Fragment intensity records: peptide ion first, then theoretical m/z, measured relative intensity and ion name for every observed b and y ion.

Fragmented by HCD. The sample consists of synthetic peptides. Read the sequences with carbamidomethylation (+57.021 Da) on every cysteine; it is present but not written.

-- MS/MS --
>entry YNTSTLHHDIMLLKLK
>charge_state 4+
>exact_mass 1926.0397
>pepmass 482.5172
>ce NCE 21
#m/z | height | label
278.114 | 2778 | b2
307.734 | 370 | y5²⁺
370.895 | 370 | y9³⁺
373.254 | 370 | y6²⁺
379.161 | 370 | b3
388.292 | 370 | y3
429.796 | 185 | y7²⁺
487.959 | 370 | y12³⁺
501.376 | 1111 | y4
516.969 | 1852 | y13³⁺
535.239 | 370 | b9²⁺
550.652 | 9999 | y14³⁺
555.839 | 741 | y9²⁺
588.666 | 4260 | y15³⁺
591.781 | 926 | b10²⁺
614.460 | 926 | y5
624.368 | 370 | y10²⁺
657.301 | 741 | b11²⁺
713.843 | 370 | b12²⁺
731.434 | 555 | y12²⁺
745.500 | 555 | y6
774.950 | 926 | y13²⁺

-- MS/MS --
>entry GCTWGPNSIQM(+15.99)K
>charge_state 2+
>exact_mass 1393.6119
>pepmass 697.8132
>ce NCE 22
#m/z | height | label
147.113 | 700 | y1
218.059 | 1700 | b2
294.148 | 1400 | y2
319.107 | 2600 | b3
417.213 | 200 | y7²⁺
422.207 | 1800 | y3
445.724 | 300 | y8²⁺
505.186 | 1300 | b4
535.291 | 700 | y4
538.763 | 2300 | y9²⁺
562.208 | 1400 | b5
589.287 | 4099 | y10²⁺
622.323 | 800 | y5
669.302 | 300 | y11²⁺
736.366 | 200 | y6
773.304 | 300 | b7
833.419 | 5200 | y7
860.336 | 300 | b8
890.440 | 9999 | y8
973.420 | 600 | b9
1076.519 | 3100 | y9
1101.478 | 400 | b10
1177.567 | 1800 | y10
1248.514 | 400 | b11

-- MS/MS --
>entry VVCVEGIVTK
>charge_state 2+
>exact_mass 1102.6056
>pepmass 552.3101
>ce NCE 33
#m/z | height | label
147.113 | 900 | y1
199.144 | 3899 | b2
248.160 | 2600 | y2
347.229 | 2800 | y3
359.175 | 2400 | b3
453.242 | 1999 | y8²⁺
458.243 | 100 | b4
460.313 | 500 | y4
502.776 | 400 | y9²⁺
517.334 | 3401 | y5
646.377 | 6298 | y6
745.445 | 4599 | y7
757.391 | 100 | b7
905.476 | 9999 | y8
1004.544 | 900 | y9

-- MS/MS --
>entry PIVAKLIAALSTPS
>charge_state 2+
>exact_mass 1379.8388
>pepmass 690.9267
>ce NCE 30
#m/z | height | label
203.103 | 9999 | y2
211.144 | 800 | b2
304.150 | 900 | y3
310.213 | 400 | b3
381.250 | 300 | b4
439.297 | 300 | b9²⁺
495.839 | 400 | b10²⁺
509.345 | 300 | b5
622.429 | 400 | b6
735.513 | 500 | b7
806.550 | 400 | b8
877.587 | 800 | b9
990.671 | 800 | b10
1077.703 | 200 | b11
1178.751 | 500 | b12

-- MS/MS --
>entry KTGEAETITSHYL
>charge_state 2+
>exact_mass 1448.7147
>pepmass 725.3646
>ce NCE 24
#m/z | height | label
230.150 | 500 | b2
295.165 | 1700 | y2
416.214 | 500 | b4
432.224 | 1200 | y3
487.251 | 300 | b5
519.256 | 700 | y4
578.286 | 6401 | b11²⁺
616.294 | 1500 | b6
620.304 | 1300 | y5
659.817 | 9999 | b12²⁺
661.317 | 300 | y12²⁺
717.341 | 1600 | b7
733.388 | 400 | y6
830.425 | 900 | b8
834.436 | 800 | y7
931.473 | 600 | b9
963.478 | 500 | y8
1018.505 | 1500 | b10
1034.515 | 800 | y9
1155.564 | 1400 | b11
1220.579 | 1300 | y11
1321.627 | 1800 | y12

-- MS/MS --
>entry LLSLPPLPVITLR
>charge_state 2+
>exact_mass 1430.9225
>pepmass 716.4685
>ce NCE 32
#m/z | height | label
175.119 | 400 | y1
227.175 | 4099 | b2
314.207 | 4399 | b3
349.732 | 1000 | y6²⁺
389.251 | 200 | y3
406.274 | 200 | y7²⁺
454.800 | 500 | y8²⁺
502.335 | 200 | y4
503.326 | 9999 | y9²⁺
698.456 | 1400 | y6
811.540 | 200 | y7
908.593 | 1500 | y8
1005.646 | 6601 | y9
1118.730 | 100 | y10
1205.762 | 500 | y11

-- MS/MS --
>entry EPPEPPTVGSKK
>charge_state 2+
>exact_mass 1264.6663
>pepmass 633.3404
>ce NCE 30
#m/z | height | label
147.113 | 400 | y1
227.103 | 4299 | b2
275.208 | 100 | y2
324.155 | 500 | b3
407.245 | 3401 | y8²⁺
419.261 | 500 | y4
453.198 | 200 | b4
518.330 | 200 | y5
520.293 | 1800 | y10²⁺
568.819 | 2300 | y11²⁺
619.377 | 200 | y6
716.430 | 1000 | y7
813.483 | 9999 | y8
942.525 | 400 | y9
1039.578 | 3999 | y10